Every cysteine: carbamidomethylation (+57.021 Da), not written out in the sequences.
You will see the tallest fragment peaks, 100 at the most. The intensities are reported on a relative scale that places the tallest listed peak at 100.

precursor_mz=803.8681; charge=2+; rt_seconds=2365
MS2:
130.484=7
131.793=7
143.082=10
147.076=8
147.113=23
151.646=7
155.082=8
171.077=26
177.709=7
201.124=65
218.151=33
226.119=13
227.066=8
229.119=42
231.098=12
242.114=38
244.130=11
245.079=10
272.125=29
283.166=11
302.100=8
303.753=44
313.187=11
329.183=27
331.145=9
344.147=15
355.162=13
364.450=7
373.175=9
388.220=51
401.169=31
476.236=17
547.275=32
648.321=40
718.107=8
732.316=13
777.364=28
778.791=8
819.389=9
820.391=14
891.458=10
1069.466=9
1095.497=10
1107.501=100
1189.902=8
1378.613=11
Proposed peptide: VEDGVGCLETAEEAK (confidence 99%)
PTMs: only the fixed ones | Elemental formula: C65H107N17O28S | Share of listed intensity explained: 60% | Bonds covered: 10 of 14 | Protein's organism: Equus caballus | Order not shown by the fragments: V1-E2, G6-L8
Peaks accounted for:
y10: 1107.501
a2: 201.124
b2: 229.119
y6: 648.321
y2: 218.151
y5: 547.275
b4: 401.169
int. DGV: 272.125
y7: 777.364
y3-H2O: 329.183
y1: 147.113
y4: 476.236
b3: 344.147
int. ET: 231.098
y13: 1378.613
int. ED: 245.079
int. GCL: 331.145
a4: 373.175
int. EDG: 302.100
int. ED-H2O: 227.066

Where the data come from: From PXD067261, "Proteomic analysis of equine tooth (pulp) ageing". Taxon: Equus caballus. Sample conditions: material: dental pulp of cheek tooth; extract: guanidine hydrochloride extract. Enzymatic digestion was performed using trypsin. Mass spectrometer: Q Exactive HF.